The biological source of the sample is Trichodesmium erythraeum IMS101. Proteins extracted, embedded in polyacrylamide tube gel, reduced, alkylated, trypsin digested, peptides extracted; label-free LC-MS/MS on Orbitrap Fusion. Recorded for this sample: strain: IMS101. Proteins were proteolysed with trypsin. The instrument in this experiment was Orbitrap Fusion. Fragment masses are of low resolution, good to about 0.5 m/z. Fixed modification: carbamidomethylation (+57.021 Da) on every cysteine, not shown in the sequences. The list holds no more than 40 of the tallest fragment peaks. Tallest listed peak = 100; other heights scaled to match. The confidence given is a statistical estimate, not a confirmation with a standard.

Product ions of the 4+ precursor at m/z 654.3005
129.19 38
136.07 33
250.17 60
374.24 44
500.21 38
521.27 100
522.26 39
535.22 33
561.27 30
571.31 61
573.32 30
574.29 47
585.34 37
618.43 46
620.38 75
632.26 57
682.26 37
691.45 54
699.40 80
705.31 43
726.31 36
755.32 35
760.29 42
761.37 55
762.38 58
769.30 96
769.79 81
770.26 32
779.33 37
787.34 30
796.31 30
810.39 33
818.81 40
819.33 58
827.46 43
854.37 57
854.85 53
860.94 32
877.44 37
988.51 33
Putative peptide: NYKEPFQAVSSSMTEDAAVFGGLK with a calcium ion in place of two protons (+37.947 Da) (unlocalised)
Confidence: probable, 90%
Protein's organism: Trichodesmium erythraeum
Observed mass: 2613.173 Da
Assigned peaks: 521.27 y5, 769.30 y15^2+, 620.38 y6, 250.17 a2, 762.38 y8, 819.33 y16^2+, 632.26 b5, 854.37 y17^2+, 761.37 b6-H2O, 691.45 y7, 374.24 y4, 522.26 y5 isotope, 877.44 y9, 779.33 b6, 682.26 y13^2+, 726.31 y14^2+ or b13-H2O^2+, 535.22 b4, 136.07 immonium Y